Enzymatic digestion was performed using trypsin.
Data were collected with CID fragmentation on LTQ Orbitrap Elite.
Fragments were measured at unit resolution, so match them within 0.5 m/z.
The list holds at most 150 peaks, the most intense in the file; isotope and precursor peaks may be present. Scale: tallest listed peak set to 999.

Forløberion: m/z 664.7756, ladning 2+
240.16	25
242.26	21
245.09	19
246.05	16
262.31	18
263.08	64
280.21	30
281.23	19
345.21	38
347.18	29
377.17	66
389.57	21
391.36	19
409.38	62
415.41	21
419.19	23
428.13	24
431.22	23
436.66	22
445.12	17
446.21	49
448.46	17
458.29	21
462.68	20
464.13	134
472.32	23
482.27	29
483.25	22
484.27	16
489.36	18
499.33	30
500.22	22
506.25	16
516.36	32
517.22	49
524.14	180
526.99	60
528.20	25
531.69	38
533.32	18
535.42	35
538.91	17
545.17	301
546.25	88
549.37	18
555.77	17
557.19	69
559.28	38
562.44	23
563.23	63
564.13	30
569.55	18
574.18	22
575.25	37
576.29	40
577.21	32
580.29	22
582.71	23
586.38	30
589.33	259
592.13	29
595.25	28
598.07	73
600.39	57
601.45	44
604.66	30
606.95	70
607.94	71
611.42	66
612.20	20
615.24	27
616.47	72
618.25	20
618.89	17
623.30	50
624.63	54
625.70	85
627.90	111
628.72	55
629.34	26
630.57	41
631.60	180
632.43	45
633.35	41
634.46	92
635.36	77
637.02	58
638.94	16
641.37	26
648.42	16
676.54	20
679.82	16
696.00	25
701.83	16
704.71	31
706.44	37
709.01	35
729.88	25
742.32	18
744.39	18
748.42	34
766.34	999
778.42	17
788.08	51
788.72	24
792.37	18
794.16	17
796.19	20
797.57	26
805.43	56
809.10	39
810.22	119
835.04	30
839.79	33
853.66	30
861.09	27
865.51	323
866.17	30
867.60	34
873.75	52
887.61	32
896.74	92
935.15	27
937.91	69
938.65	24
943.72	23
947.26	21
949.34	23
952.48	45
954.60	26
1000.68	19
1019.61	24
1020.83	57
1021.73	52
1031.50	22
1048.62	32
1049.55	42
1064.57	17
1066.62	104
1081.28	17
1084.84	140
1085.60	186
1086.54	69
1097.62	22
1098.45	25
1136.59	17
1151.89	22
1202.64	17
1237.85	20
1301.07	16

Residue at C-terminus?
That is arginine (R).

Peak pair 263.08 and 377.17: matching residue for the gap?
Gap 114.09: asparagine (N), residue mass 114.04.

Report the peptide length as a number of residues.
Residue count: 11.

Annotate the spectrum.
766.34 = y6, 865.51 = y7, 545.17 = b5-H2O, 524.14 = y4, 464.13 = b4, 1066.62 = y9, 377.17 = b3, 263.08 = b2, 563.23 = b5, 805.43 = b7, 446.21 = b4-H2O, 952.48 = y8, 748.42 = y6-H2O, 564.13 = b5 isotope

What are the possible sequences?
DM[Oxidation]NSVIEDM[Oxidation]SR [very high, 99%]

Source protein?
TonB-dependent transporter Oar (oar, P38370, Myxococcus xanthus), residues 790 to 800 (shared; other genes: 1).

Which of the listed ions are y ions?
y4, y6, y7, y8 and y9.

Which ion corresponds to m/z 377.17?
m/z 377.17 = b3; the first 3 residues (DMN), charge 1+.